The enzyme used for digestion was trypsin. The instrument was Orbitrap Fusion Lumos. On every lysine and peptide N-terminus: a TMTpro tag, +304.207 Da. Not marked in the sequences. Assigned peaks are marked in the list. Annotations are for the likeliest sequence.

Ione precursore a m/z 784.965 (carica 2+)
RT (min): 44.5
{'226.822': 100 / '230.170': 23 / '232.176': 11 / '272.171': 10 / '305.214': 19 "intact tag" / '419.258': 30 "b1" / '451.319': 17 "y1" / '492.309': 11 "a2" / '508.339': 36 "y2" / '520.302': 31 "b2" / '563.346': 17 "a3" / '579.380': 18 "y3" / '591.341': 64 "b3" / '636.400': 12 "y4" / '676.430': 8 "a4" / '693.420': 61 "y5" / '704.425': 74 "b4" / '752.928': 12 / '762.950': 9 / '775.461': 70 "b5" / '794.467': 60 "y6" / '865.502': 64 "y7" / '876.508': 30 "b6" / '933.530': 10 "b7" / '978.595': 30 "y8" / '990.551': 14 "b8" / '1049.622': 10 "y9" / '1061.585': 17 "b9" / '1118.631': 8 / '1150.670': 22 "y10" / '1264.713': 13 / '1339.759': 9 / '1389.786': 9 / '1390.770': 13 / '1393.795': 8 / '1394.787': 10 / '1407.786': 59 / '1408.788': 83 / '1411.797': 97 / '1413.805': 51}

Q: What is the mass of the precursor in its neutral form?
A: Neutral mass: 1567.915 Da; formula: (m/z − 1.00728) × 2.

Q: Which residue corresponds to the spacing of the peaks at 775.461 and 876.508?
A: Here the gap is 101.047, a match for threonine (T) with its residue mass of 101.048.

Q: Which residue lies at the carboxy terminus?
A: Lysine, K.

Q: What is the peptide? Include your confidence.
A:
* NTALATGGAGK, probability 99%

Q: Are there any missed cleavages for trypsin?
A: No.

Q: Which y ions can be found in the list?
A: y1, y2, y3, y4, y5, y6, y7, y8, y9 and y10.

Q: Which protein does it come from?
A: L-aspartate oxidase (nadB, Q6MIM7), residues 199 to 209.

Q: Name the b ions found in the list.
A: b1, b2, b3, b4, b5, b6, b7, b8 and b9.